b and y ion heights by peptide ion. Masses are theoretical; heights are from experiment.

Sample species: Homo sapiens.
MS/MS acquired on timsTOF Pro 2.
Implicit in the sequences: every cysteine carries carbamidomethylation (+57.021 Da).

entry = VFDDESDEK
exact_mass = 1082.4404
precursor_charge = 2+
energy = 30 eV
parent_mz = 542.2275
391.182 75 "y3";
478.214 38 "y4";
607.257 100 "y5";
722.284 73 "y6";
837.311 72 "y7";
984.379 87 "y8"

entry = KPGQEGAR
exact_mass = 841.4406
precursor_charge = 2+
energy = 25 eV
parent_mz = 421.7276
226.155 24 "b2";
303.178 23 "y3";
432.220 29 "y4";
540.278 21 "b5";
560.279 26 "y5";
617.300 39 "y6";
714.353 100 "y7"

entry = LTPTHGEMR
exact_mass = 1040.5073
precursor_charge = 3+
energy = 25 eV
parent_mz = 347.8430
306.159 23 "y2";
315.145 23 "y5^2";
365.669 50 "y6^2";
414.195 22 "y7^2";
435.202 17 "y3";
492.223 100 "y4";
629.282 45 "y5";
730.330 26 "y6";
827.383 5 "y7"

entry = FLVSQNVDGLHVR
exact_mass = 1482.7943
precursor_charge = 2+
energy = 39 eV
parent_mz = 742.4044
261.160 92 "b2";
447.260 44 "b4";
524.330 22 "y4";
581.352 54 "y5";
696.379 84 "y6";
909.490 20 "y8";
1037.549 100 "y9";
1124.581 68 "y10";
1223.649 74 "y11"

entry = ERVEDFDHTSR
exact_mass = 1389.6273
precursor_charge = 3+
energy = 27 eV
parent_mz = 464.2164
250.632 100 "y4^2";
262.151 50 "y2";
363.199 71 "y3";
381.680 72 "y6^2";
500.258 62 "y4";
514.262 49 "b4";
514.725 67 "b8^2";
553.249 58 "y9^2";
565.249 40 "b9^2";
615.284 46 "y5";
629.289 82 "b5";
776.357 31 "b6";
877.380 69 "y7";
891.384 14 "b7"

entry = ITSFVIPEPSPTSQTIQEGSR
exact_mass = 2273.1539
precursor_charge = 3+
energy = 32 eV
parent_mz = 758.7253
319.172 50 "y3";
448.215 31 "y4";
449.239 41 "b4";
459.736 45 "y8^2";
503.252 41 "y9^2";
548.308 100 "b5";
576.274 24 "y5";
602.302 87 "y11^2";
661.392 66 "b6";
689.358 34 "y6";
694.344 64 "y13^2";
758.445 25 "b7";
758.866 50 "y14^2";
790.405 36 "y7";
807.392 84 "y15^2";
863.934 94 "y16^2";
887.487 17 "b8";
913.468 27 "y17^2";
918.464 20 "y8";
987.002 28 "y18^2";
1005.496 9 "y9";
1071.572 24 "b10";
1203.596 8 "y11"

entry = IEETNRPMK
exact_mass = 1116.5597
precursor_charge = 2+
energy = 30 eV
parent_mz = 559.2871
243.134 17 "b2";
372.177 28 "b3";
375.206 44 "y3";
473.224 55 "b4";
531.307 16 "y4";
587.267 38 "b5";
645.350 41 "y5";
743.368 37 "b6";
746.398 100 "y6";
875.440 52 "y7";
971.461 47 "b8";
1004.483 17 "y8"

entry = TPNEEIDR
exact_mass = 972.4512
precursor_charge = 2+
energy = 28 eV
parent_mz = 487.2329
290.146 41 "y2";
313.151 32 "b3";
403.230 62 "y3";
442.193 40 "b4";
532.273 100 "y4";
571.236 41 "b5";
661.315 34 "y5";
684.320 18 "b6";
775.358 63 "y6";
799.347 10 "b7";
872.411 34 "y7"

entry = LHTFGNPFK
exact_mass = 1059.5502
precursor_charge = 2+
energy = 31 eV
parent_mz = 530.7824
251.150 52 "b2";
294.181 13 "y2";
352.198 17 "b3";
391.234 61 "y3";
505.277 34 "y4";
556.288 13 "b5";
562.298 27 "y5";
670.331 48 "b6";
709.367 24 "y6";
767.383 5 "b7";
810.414 100 "y7";
947.473 10 "y8"